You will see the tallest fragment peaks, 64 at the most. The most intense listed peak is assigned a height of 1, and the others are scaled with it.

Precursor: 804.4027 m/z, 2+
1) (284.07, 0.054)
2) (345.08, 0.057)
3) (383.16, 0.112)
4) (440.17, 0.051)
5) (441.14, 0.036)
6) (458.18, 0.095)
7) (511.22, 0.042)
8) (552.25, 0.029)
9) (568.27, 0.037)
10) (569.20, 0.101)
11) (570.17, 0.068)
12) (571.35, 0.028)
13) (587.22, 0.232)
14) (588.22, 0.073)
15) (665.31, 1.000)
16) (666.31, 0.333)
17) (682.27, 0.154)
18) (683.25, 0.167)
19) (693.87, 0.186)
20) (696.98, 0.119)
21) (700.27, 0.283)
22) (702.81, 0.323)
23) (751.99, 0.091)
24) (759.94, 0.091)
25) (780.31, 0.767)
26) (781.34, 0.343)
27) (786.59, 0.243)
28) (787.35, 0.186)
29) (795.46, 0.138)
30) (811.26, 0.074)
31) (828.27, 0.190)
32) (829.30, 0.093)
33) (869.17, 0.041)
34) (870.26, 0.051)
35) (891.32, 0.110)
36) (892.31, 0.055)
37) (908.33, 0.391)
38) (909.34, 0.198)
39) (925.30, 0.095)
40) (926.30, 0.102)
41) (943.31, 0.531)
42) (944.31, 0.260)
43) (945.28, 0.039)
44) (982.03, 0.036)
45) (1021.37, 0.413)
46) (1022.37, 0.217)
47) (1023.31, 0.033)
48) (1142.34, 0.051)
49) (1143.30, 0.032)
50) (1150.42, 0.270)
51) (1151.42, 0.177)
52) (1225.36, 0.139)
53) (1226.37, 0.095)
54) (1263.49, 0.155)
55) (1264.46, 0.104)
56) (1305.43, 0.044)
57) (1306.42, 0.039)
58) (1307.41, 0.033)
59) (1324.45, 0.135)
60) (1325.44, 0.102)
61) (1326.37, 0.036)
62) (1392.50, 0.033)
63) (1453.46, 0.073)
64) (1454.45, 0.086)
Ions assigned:
m/z 284.07: y_2
m/z 345.08: b_3
m/z 383.16: y_3
m/z 440.17: b_4-18
m/z 458.18: b_4
m/z 568.27: y_5
m/z 569.20: b_5-18
m/z 587.22: b_5
m/z 588.22: b_5 isotope
m/z 665.31: y_6
m/z 666.31: y_6 isotope
m/z 682.27: b_6-18
m/z 683.25: b_6-17
m/z 696.98: y_12^2
m/z 700.27: b_6
m/z 780.31: y_7
m/z 781.34: y_7 isotope
m/z 795.46: parent-18^2
m/z 811.26: b_7-17
m/z 828.27: b_7
m/z 829.30: b_7 isotope
m/z 891.32: y_8-17
m/z 892.31: y_8-17 isotope
m/z 908.33: y_8
m/z 909.34: y_8 isotope
m/z 925.30: b_8-18
m/z 926.30: b_8-17
m/z 943.31: b_8
m/z 944.31: b_8 isotope
m/z 1021.37: y_9
m/z 1150.42: y_10
m/z 1151.42: y_10 isotope
m/z 1225.36: b_11
m/z 1226.37: b_11 isotope
m/z 1263.49: y_11
m/z 1264.46: y_11 isotope
m/z 1324.45: b_12
m/z 1325.44: b_12 isotope
m/z 1392.50: y_12
m/z 1453.46: b_13
First choice: NTELELQDPGQVEK(+8.01)
Confidence in the match: very high, 99%
Modifications: a heavy SILAC label on K14
Molecular formula: C61[13C]6H110N16[15N]2O27
Calculated mass: 1606.7930 Da
Error: -1.3 ppm
Bond coverage: 11 of 13
Taxon: Homo sapiens
Neutral mass: 1606.791 Da
Order not fixed by the main ion series: N1-T2, G10-Q11

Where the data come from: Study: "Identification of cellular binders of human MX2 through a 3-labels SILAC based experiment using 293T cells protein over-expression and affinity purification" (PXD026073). The sample analysed here came from Homo sapiens. Conditions of this sample: strain: 293T; material: cell lysate; extract: streptavidin affinity purification. The protein sample was treated with trypsin for digestion. The measurements were made on LTQ Orbitrap Velos. Fragment m/z values are accurate only to about 0.5.